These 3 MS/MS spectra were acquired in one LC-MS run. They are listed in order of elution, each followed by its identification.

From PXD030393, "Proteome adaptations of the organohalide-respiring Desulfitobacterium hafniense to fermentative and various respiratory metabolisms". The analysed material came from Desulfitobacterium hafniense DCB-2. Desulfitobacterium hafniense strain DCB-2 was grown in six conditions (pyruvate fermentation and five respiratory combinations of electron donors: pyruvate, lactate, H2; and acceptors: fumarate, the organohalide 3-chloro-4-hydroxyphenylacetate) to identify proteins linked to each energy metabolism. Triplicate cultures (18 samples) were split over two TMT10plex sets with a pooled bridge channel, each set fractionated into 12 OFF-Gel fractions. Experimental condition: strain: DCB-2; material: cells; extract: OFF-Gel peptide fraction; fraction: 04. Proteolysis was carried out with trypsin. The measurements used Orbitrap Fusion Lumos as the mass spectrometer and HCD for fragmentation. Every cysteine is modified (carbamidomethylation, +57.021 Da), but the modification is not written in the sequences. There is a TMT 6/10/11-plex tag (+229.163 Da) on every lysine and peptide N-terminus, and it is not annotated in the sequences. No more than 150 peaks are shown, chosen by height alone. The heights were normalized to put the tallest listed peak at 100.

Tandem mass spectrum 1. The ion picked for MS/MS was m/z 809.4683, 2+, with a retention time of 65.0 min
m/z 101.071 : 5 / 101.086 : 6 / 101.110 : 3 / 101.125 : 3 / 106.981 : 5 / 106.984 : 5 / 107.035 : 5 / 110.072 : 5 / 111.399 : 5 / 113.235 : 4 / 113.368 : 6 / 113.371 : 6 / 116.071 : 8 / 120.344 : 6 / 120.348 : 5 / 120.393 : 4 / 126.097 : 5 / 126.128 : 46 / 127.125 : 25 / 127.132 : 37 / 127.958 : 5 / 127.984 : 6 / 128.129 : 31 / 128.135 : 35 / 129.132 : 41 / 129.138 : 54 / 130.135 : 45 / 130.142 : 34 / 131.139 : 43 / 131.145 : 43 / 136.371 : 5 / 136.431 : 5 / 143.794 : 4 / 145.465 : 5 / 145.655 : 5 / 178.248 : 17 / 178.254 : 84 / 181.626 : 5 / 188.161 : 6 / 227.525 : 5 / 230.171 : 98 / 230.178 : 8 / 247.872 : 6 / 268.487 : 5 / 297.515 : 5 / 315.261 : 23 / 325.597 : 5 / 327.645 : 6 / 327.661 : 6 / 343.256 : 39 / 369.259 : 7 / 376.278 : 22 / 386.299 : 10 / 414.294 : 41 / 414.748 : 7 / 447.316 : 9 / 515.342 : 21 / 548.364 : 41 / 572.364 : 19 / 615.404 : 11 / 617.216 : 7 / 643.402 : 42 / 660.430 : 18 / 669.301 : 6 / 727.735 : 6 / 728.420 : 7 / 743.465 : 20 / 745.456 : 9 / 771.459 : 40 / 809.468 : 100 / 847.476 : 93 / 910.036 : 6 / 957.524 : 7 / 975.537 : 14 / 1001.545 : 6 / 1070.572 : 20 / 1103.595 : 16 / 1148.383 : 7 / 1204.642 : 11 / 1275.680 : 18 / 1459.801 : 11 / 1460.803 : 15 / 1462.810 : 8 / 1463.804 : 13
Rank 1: LATGAQPSDTAK [99%]
Modifications: only the fixed ones
Mass error: +5.0 ppm
Neutral mass: 1616.922 Da
Specificity: one end was not made by the enzyme
Stretches of unproven order: P7-D9
Peaks accounted for:
| m/z | ion |
|---|---|
| 376.278 | y1 +K |
| 447.316 | y2 +A |
| 548.364 | y3 +T |
| 847.476 | y6 +PSD |
| 975.537 | y7 +Q |
| 1103.595 | y9 +GA |
| 1204.642 | y10 +T |
| 1275.680 | y11 +A |
| 343.256 | b1 +L |
| 414.294 | b2 +A |
| 515.342 | b3 +T |
| 572.364 | b4 +G |
| 643.402 | b5 +A |
| 771.459 | b6 +Q |
| 1070.572 | b9 +PSD |
| 957.524 | y7-H2O |
| 315.261 | a1 |
| 386.299 | a2 |
| 615.404 | a5 |
| 743.465 | a6 |
| 809.468 | p^2 |
| 101.071 | immonium Q |
| 230.171 | cleaved tag |
| 126.128 | reporter |
| 127.125 | reporter |
| 127.132 | reporter |
| 128.129 | reporter |
| 128.135 | reporter |
| 129.132 | reporter |
| 129.138 | reporter |
| 130.135 | reporter |
| 130.142 | reporter |
| 131.139 | reporter |
| 131.145 | reporter |

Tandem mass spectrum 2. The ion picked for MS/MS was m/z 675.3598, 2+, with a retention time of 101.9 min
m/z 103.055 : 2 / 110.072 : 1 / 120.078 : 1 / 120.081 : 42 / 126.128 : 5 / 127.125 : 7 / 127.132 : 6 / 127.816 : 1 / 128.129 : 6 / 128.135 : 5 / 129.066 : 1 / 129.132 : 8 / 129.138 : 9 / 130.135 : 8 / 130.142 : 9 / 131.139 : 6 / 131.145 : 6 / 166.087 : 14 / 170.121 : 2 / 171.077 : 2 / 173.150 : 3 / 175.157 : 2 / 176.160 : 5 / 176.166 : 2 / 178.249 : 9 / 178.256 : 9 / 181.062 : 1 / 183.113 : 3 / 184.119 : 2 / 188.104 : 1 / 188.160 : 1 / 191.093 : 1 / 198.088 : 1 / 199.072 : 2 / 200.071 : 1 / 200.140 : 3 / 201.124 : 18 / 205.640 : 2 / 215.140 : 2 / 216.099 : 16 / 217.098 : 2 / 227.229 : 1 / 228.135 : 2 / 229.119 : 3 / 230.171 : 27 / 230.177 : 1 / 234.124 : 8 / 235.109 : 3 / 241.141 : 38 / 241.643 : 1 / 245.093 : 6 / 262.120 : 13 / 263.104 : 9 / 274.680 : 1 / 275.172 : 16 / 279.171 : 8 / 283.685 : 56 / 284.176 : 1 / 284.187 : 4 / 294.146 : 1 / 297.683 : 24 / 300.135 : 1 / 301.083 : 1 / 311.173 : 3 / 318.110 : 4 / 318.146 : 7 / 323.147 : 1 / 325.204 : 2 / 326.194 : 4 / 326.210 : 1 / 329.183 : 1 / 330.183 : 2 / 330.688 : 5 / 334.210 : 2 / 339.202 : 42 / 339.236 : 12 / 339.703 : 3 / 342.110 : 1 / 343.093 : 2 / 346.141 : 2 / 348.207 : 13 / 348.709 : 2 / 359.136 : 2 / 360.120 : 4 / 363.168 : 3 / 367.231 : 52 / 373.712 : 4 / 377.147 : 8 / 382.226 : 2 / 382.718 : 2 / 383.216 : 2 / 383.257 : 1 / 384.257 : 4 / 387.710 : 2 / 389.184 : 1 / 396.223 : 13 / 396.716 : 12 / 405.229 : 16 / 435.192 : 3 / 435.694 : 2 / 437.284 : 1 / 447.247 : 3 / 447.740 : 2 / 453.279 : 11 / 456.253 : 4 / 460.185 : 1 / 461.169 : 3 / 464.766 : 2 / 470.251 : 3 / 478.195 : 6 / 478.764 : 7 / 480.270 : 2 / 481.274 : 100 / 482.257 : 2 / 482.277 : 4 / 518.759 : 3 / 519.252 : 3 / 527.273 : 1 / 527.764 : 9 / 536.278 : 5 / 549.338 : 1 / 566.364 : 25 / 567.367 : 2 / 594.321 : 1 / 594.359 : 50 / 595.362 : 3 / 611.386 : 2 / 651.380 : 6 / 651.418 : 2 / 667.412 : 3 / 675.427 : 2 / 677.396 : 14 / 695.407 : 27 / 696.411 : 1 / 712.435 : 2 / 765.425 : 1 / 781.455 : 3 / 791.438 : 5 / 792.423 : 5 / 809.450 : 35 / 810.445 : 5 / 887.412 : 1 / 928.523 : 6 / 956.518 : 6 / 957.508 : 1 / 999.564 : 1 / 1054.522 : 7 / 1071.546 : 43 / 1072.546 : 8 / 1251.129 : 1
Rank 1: HNITNFDLF [99%]
Modifications: only the fixed ones
Mass error: +5.3 ppm
Neutral mass: 1348.705 Da
Specificity: one end was not made by the enzyme
Stretches of unproven order: none
Peaks accounted for:
| m/z | ion |
|---|---|
| 166.087 | y1 +F |
| 279.171 | y2 +L |
| 367.231 | b1 +H |
| 481.274 | b2 +N |
| 594.359 | b3 +I |
| 695.407 | b4 +T |
| 348.207 | b4^2 |
| 809.450 | b5 +N |
| 405.229 | b5^2 |
| 956.518 | b6 +F |
| 478.764 | b6^2 |
| 1071.546 | b7 +D |
| 536.278 | b7^2 |
| 677.396 | b4-H2O |
| 339.202 | b4-H2O^2 |
| 791.438 | b5-H2O |
| 792.423 | b5-NH3 |
| 396.223 | b5-H2O^2 |
| 396.716 | b5-NH3^2 |
| 470.251 | b6-NH3^2 |
| 1054.522 | b7-NH3 |
| 527.273 | b7-H2O^2 |
| 527.764 | b7-NH3^2 |
| 339.236 | a1 |
| 453.279 | a2 |
| 566.364 | a3 |
| 667.412 | a4 |
| 781.455 | a5 |
| 928.523 | a6 |
| 188.104 | internal TN-CO |
| 198.088 | internal TN-H2O |
| 200.140 | internal NI-CO |
| 201.124 | internal DL-CO |
| 215.140 | internal IT |
| 216.099 | internal TN |
| 228.135 | internal NI |
| 229.119 | internal DL |
| 234.124 | internal NF-CO |
| 235.109 | internal FD-CO |
| 262.120 | internal NF |
| 263.104 | internal FD |
| 311.173 | internal NIT-H2O |
| 329.183 | internal NIT |
| 363.168 | internal TNF |
| 377.147 | internal NFD |
| 478.195 | internal TNFD |
| 110.072 | immonium H |
| 120.081 | immonium F |
| 230.171 | cleaved tag |
| 126.128 | reporter |
| 127.125 | reporter |
| 127.132 | reporter |
| 128.129 | reporter |
| 128.135 | reporter |
| 129.132 | reporter |
| 129.138 | reporter |
| 130.135 | reporter |
| 130.142 | reporter |
| 131.139 | reporter |
| 131.145 | reporter |
| 339.703 | b4-H2O^2 M+1 |
| 348.709 | b4^2 M+1 |
| 482.277 | b2 M+1 |
| 567.367 | a3 M+1 |
| 595.362 | b3 M+1 |
| 696.411 | b4 M+1 |
| 1072.546 | b7 M+1 |

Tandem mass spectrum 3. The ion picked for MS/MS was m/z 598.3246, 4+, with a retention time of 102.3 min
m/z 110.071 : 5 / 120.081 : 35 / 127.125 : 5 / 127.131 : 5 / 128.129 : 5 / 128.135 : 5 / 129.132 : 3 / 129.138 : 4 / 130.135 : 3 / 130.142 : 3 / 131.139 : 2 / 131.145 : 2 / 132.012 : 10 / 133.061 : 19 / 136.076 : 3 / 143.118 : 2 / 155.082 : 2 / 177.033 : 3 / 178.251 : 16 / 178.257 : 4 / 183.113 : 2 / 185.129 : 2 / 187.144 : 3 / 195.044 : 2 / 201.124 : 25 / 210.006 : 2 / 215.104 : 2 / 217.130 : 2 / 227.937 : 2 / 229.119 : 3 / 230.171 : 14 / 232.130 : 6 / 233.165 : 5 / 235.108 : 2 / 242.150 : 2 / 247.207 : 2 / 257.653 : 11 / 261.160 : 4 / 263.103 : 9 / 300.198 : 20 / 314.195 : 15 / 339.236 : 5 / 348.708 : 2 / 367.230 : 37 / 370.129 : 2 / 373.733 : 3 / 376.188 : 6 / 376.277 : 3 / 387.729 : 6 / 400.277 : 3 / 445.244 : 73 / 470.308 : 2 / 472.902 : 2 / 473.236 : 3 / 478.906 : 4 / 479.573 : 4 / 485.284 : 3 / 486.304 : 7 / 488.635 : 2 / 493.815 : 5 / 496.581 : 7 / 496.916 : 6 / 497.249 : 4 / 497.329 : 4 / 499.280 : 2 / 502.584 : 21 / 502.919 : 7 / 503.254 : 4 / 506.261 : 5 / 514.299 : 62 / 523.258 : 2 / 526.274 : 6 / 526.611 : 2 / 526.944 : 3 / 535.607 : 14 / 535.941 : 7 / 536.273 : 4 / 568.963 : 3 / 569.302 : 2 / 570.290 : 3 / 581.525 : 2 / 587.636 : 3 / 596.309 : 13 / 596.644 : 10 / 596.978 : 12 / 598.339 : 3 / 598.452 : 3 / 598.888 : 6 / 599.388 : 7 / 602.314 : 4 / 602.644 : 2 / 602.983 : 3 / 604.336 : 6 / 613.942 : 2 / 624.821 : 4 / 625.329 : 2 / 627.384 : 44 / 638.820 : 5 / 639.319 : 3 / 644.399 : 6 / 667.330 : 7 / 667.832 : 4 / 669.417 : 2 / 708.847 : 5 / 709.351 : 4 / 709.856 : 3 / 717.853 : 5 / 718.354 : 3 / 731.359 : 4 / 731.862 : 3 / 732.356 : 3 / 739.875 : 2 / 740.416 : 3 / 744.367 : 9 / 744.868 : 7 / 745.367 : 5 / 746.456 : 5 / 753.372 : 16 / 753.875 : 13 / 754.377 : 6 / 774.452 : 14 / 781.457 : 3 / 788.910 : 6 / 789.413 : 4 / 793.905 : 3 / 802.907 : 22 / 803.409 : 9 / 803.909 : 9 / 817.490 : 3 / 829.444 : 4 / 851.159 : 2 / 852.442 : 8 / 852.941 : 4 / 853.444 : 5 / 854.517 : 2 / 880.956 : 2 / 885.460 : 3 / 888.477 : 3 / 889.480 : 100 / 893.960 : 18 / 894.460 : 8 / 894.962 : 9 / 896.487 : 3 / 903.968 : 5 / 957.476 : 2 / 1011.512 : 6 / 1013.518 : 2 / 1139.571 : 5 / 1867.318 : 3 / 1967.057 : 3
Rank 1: GPIFHDDQHGTAVVTLAGLVN [99%]
Modifications: only the fixed ones
Mass error: +4.2 ppm
Neutral mass: 2389.269 Da
Specificity: one end was not made by the enzyme
Stretches of unproven order: G1-I3, L16-L19
Peaks accounted for:
| m/z | ion |
|---|---|
| 133.061 | y1 +N |
| 232.130 | y2 +V |
| 497.329 | b3 +GPI |
| 644.399 | b4 +F |
| 781.457 | b5 +H |
| 896.487 | b6 +D |
| 1011.512 | b7 +D |
| 506.261 | b7^2 |
| 1139.571 | b8 +Q |
| 570.290 | b8^2 |
| 638.820 | b9^2 +H |
| 667.330 | b10^2 +G |
| 717.853 | b11^2 +T |
| 478.906 | b11^3 |
| 753.372 | b12^2 +A |
| 502.584 | b12^3 |
| 802.907 | b13^2 +V |
| 535.607 | b13^3 |
| 852.442 | b14^2 +V |
| 602.314 | b15^3 +T |
| 215.104 | y2-NH3 |
| 708.847 | b11-H2O^2 |
| 744.367 | b12-H2O^2 |
| 793.905 | b13-H2O^2 |
| 893.960 | b15-H2O^2 |
| 242.150 | internal LAG |
| 110.071 | immonium H |
| 120.081 | immonium F |
| 230.171 | cleaved tag |
| 127.125 | reporter |
| 127.131 | reporter |
| 128.129 | reporter |
| 128.135 | reporter |
| 129.132 | reporter |
| 129.138 | reporter |
| 130.135 | reporter |
| 130.142 | reporter |
| 131.139 | reporter |
| 131.145 | reporter |
| 502.919 | b12^3 M+1 |
| 503.254 | b12^3 M+2 |
| 535.941 | b13^3 M+1 |
| 536.273 | b13^3 M+2 |
| 602.644 | b15^3 M+1 |
| 602.983 | b15^3 M+2 |
| 639.319 | b9^2 M+1 |
| 667.832 | b10^2 M+1 |
| 709.351 | b11-H2O^2 M+1 |
| 709.856 | b11-H2O^2 M+2 |
| 718.354 | b11^2 M+1 |
| 744.868 | b12-H2O^2 M+1 |
| 745.367 | b12-H2O^2 M+2 |
| 753.875 | b12^2 M+1 |
| 754.377 | b12^2 M+2 |
| 803.409 | b13^2 M+1 |
| 803.909 | b13^2 M+2 |
| 852.941 | b14^2 M+1 |
| 853.444 | b14^2 M+2 |
| 894.460 | b15-H2O^2 M+1 |
| 894.962 | b15-H2O^2 M+2 |